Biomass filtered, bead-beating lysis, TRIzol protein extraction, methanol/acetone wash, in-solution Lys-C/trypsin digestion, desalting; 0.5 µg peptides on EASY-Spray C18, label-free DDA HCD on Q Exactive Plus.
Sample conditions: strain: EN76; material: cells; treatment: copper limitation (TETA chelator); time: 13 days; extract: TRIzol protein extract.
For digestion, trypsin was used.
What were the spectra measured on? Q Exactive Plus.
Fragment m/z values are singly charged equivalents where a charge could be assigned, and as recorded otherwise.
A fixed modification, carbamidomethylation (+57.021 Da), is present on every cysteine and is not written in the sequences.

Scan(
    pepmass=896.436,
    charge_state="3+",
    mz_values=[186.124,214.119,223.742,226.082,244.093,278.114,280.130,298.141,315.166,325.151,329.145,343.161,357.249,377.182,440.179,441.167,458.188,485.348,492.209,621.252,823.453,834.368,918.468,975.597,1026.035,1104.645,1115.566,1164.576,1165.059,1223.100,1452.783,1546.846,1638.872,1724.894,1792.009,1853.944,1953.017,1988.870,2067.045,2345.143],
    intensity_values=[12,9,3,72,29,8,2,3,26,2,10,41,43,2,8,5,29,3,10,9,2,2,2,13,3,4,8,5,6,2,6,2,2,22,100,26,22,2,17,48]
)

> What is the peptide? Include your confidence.
(+42.01)-SNVDYNVESGQGYQEGASKFKPIK, 99%

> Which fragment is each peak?
int(NV-28): 186.124
int(NV): 214.119
b2-18: 226.082
b2: 244.093
int(YN): 278.114
a3: 315.166
b3-18: 325.151
int(NVD): 329.145
b3: 343.161
y3: 357.249
int(YNV): 377.182
b4-18: 440.179
b4-17: 441.167
b4: 458.188
y4: 485.348
int(NVDY): 492.209
b5: 621.252
b7: 834.368
y17-18^2+: 918.468
y9: 975.597
y10: 1104.645
y20^2+: 1115.566
y21-17^2+: 1164.576
y13: 1452.783
y16: 1724.894
y17: 1853.944
y18: 1953.017
y19: 2067.045
y21: 2345.143

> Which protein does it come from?
Uncharacterized protein (NVIE_015710, A0A060HKQ8), residues 2 to 25.

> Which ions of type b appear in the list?
b2, b3, b4, b5 and b7.